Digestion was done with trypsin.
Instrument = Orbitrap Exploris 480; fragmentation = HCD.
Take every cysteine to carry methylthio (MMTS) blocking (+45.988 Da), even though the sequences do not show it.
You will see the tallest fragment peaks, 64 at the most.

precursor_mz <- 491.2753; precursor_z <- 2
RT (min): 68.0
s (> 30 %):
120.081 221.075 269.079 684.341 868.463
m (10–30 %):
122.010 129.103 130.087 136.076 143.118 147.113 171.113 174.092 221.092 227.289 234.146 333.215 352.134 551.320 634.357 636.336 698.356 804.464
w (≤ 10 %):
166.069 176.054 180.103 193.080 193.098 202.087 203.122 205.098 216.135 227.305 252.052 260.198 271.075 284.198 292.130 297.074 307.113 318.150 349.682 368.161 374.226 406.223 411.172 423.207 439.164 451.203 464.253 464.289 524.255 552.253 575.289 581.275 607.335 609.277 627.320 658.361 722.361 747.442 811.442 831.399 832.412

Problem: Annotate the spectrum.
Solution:
120.081 Imm-F
868.463 y8
804.464 y8-CH4SO
147.113 y1
698.356 y6
551.320 y5
171.113 b2
634.357 y6-CH4SO
130.087 y1-NH3
129.103 y1-H2O
143.118 a2
811.442 y7
374.226 y7-CH4SO^2
464.289 y4
747.442 y7-CH4SO
284.198 b3
260.198 y2
406.223 y7^2
318.150 internal GLM(ox)
349.682 y6^2
439.164 internal M(ox)SGF
722.361 b7
292.130 internal SGF
658.361 b7-CH4SO
575.289 b6

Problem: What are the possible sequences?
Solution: LGLM(ox)SGFIK, probability 99%